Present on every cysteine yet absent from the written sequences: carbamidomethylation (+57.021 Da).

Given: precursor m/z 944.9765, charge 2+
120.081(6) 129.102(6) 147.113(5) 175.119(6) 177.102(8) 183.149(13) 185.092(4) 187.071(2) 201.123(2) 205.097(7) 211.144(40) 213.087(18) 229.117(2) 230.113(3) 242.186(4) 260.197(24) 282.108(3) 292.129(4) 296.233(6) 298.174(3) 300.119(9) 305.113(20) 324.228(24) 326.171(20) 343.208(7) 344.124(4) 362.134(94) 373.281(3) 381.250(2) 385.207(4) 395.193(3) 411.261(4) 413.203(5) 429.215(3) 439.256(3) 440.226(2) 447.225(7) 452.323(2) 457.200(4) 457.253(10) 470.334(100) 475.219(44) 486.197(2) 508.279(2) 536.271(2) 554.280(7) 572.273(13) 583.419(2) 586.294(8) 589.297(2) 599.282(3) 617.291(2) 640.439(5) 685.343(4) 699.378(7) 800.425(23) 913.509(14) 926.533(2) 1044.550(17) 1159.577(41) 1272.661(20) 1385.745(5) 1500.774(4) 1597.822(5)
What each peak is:
175.119 → y1 +R
343.208 → y3 +PA
457.253 → y4 +N
586.294 → y5 +E
699.378 → y6 +I
800.425 → y7 +T
913.509 → y8 +I
1044.550 → y9 +M
1159.577 → y10 +D
1272.661 → y11 +I
1385.745 → y12 +L
1500.774 → y13 +D
1597.822 → y14 +P
205.097 → b2 +GF
292.129 → b3 +S
617.291 → b6 +PDL
440.226 → y4-17
486.197 → b5-18
599.282 → b6-18
177.102 → a2
589.297 → a6
282.108 → internal-SPD-18
300.119 → internal-SPD
326.171 → internal-PDL
413.203 → internal-SPDL
439.256 → internal-PDLI
554.280 → internal-PDLID
120.081 → imm F
Peptide call: GFSPDLIDMITIENPAR (confidence 0.99)
Formula: C83H133N21O27S; Calculated mass: 1887.9400 Da; Mass error: -0.8 ppm; Share of listed intensity explained: 34%

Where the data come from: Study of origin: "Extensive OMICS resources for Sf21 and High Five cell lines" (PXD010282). The study covers Spodoptera frugiperda and Trichoplusia ni. Proteins were proteolysed with trypsin. Where isotope peaks gave a fragment's charge, it was converted to its singly charged m/z.